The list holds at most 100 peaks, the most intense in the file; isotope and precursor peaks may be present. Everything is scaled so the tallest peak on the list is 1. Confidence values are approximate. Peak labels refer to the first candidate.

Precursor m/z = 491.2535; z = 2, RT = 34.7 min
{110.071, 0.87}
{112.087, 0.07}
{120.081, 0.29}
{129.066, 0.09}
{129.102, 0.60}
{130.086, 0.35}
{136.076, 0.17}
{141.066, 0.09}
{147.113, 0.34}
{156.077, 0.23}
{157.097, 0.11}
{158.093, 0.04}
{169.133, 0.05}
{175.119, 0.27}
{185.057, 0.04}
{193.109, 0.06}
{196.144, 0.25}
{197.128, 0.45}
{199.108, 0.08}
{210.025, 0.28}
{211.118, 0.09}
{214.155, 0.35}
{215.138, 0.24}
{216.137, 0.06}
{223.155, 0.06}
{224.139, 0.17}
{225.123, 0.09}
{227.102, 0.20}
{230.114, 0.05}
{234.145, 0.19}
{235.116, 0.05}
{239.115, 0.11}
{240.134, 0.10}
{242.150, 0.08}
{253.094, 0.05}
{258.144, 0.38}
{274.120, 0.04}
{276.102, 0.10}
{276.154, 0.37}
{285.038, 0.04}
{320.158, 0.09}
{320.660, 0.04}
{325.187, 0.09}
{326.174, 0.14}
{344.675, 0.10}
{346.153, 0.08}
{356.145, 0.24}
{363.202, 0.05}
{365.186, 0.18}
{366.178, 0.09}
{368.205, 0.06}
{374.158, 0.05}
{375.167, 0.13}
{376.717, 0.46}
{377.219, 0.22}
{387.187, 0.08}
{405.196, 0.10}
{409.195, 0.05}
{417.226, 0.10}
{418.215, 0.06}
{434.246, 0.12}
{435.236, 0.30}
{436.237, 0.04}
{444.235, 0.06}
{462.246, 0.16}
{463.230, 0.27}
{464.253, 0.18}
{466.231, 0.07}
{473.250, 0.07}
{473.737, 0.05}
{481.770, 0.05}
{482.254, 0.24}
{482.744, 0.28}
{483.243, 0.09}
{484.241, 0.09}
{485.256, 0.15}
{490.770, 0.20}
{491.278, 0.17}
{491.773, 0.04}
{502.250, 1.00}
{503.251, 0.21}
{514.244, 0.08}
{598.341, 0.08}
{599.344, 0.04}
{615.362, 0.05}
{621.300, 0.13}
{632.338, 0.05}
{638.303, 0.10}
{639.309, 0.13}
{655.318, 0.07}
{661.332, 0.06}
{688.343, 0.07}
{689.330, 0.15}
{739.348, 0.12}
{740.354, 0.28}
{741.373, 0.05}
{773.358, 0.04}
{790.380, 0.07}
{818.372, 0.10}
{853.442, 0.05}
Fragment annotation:
* 147.113 = y1+ +K
* 276.154 = y2+ +E
* 405.196 = y3+ +E
* 502.250 = y4+ +P
* 639.309 = y5+ +H
* 320.158 = y5++
* 740.354 = y6+ +T
* 853.442 = y7+ +L
* 242.150 = b2+ +QL
* 129.102 = y1-H2O+
* 130.086 = y1-NH3+
* 258.144 = y2-H2O+
* 387.187 = y3-H2O+
* 484.241 = y4-H2O+
* 621.300 = y5-H2O+
* 418.215 = y7-H2O++
* 224.139 = b2-H2O+
* 225.123 = b2-NH3+
* 325.187 = b3-H2O+
* 326.174 = b3-NH3+
* 462.246 = b4-H2O+
* 463.230 = b4-NH3+
* 688.343 = b6-H2O+
* 689.330 = b6-NH3+
* 344.675 = b6-H2O++
* 818.372 = b7-NH3+
* 409.195 = b7-H2O++
* 214.155 = a2+
* 482.254 = p-H2O++
* 482.744 = p-NH3++
* 197.128 = int LT-H2O
* 199.108 = int PE-CO
* 211.118 = int TH-CO
* 215.138 = int LT
* 227.102 = int PE
* 235.116 = int HP
* 239.115 = int TH
* 356.145 = int PEE
* 110.071 = imm. H
* 320.660 = y5++ isotope
* 483.243 = p-NH3++ isotope
* 503.251 = y4+ isotope
Putative peptide: QLTHPEEK
How sure: very high, 99%
Other contenders: none in contention
Modified residues: none
Mass error: -0.3 ppm
Matched intensity: 58%
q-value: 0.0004
Specificity: one end was not made by the enzyme

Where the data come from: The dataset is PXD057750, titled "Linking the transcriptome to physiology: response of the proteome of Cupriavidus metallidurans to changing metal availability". Organism: Cupriavidus metallidurans CH34. Cleaved with trypsin. Spectra were recorded on Orbitrap Exploris 480 using HCD fragmentation.